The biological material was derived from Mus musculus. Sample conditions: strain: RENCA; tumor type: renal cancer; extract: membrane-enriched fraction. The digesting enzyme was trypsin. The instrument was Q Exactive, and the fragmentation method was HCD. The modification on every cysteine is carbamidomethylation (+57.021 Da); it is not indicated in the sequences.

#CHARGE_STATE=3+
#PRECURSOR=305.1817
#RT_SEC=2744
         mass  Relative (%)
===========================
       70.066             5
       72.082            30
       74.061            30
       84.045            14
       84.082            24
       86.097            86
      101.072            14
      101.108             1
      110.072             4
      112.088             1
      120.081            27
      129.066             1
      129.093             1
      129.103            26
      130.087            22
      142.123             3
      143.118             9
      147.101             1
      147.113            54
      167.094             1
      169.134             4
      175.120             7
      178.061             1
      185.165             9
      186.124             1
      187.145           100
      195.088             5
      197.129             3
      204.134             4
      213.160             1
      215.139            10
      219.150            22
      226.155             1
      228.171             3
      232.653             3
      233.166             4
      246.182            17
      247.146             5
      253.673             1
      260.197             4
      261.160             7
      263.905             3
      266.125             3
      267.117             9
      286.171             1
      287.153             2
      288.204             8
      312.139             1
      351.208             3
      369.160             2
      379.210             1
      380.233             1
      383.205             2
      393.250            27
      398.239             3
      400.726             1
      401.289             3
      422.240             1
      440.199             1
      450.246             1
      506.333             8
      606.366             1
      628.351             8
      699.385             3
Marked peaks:
86.097: immonium L/I
147.113: y1
74.061: y1(2+)
120.081: immonium F
129.103: y1-18
84.082: immonium K-17
130.087: y1-17
143.118: a2
204.134: y2
110.072: immonium H
266.125: internal GHA
351.208: y3
606.366: y6
101.108: immonium K
186.124: y2-18
422.240: y4
379.210: b4
400.726: y8(2+)
Peptide: LGHAIAFGK (very strong, 99%)
PTMs: none
Precursor mass error: +5.6 ppm
Matched intensity: 45%
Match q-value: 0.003
From protein: Lanosterol 14-alpha demethylase (Cyp51a1, Q8K0C4)
Protein positions: 71-79
Species: Mus musculus
Order not fixed by the main ion series: G2-H3